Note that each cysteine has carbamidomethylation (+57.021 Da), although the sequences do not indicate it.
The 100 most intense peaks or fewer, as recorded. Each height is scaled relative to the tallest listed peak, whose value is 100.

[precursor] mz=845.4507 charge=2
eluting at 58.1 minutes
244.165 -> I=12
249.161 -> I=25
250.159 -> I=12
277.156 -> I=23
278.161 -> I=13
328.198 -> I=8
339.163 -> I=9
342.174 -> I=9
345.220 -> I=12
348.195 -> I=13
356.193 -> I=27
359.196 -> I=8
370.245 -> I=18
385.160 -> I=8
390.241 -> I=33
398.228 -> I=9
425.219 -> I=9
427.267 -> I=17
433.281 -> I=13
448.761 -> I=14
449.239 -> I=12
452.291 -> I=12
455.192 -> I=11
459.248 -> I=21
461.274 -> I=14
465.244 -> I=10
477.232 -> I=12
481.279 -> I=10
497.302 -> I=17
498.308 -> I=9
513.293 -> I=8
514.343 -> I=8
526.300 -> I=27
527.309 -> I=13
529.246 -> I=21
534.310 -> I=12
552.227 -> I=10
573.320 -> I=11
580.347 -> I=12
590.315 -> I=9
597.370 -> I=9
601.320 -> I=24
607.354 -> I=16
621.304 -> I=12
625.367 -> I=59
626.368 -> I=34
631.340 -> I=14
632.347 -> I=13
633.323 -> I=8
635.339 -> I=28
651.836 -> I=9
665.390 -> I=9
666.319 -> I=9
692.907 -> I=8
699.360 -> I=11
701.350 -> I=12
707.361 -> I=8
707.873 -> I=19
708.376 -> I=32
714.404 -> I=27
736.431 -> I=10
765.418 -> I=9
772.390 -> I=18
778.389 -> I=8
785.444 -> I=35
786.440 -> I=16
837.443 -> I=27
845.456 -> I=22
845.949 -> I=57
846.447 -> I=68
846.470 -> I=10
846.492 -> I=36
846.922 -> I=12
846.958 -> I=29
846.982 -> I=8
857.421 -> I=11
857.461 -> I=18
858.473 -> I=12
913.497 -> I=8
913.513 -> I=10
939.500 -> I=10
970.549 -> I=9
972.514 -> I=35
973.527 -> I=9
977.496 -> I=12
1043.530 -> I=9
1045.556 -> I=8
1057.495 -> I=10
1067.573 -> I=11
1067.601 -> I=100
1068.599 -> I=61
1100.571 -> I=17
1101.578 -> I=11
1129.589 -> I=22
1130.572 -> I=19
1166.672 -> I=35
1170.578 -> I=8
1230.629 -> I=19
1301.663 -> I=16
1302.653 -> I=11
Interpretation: YLLAEGASLHIYDPK - low / YLIAEGASLHIYDPK - low
Peak assignments (best match): 244.165 (y2+); 249.161 (a2+); 277.156 (b2+); 359.196 (y3+); 390.241 (b3+); 433.281 (a4+); 461.274 (b4+); 590.315 (b5+); 635.339 (y5+); 707.361 (y13++); 772.390 (y6+); 972.514 (y8+); 1043.530 (y9+); 1100.571 (y10+); 1101.578 (y10+ iso1)

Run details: The sample was taken from Adineta vaga. Recorded for this sample: material: whole animal soluble protein extract. The proteins had been digested by trypsin. These spectra were measured on timsTOF Pro.